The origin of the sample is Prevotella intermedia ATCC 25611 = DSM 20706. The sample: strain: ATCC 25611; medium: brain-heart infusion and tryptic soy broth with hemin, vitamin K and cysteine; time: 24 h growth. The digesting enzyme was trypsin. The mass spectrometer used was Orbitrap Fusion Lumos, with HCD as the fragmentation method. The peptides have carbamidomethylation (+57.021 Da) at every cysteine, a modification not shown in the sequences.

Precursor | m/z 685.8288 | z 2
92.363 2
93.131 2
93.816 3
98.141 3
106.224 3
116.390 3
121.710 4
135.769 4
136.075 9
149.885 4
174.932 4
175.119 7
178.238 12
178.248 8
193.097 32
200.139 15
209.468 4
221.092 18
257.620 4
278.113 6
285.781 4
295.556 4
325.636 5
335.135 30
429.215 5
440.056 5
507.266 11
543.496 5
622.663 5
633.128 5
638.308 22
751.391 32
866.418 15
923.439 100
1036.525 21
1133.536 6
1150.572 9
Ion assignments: 175.119 is y1 | 507.266 is y4 | 638.308 is y5 | 751.391 is y6 | 866.418 is y7 | 923.439 is y8 | 1036.525 is y9 | 1150.572 is y10 | 221.092 is b2 | 335.135 is b3 | 1133.536 is y10-NH3 | 193.097 is a2 | 278.113 is internal YN | 136.075 is immonium Y
Best hit: GYNLGDIMNAFR [99%]
Modified residues: none; Calculated monoisotopic mass: 1369.6449 Da; Error: -1.3 ppm; Bonds covered: 8 of 11; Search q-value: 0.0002; Species: Prevotella intermedia; Observed mass: 1369.643 Da; Order not shown by the fragments: G1-Y2, N9-F11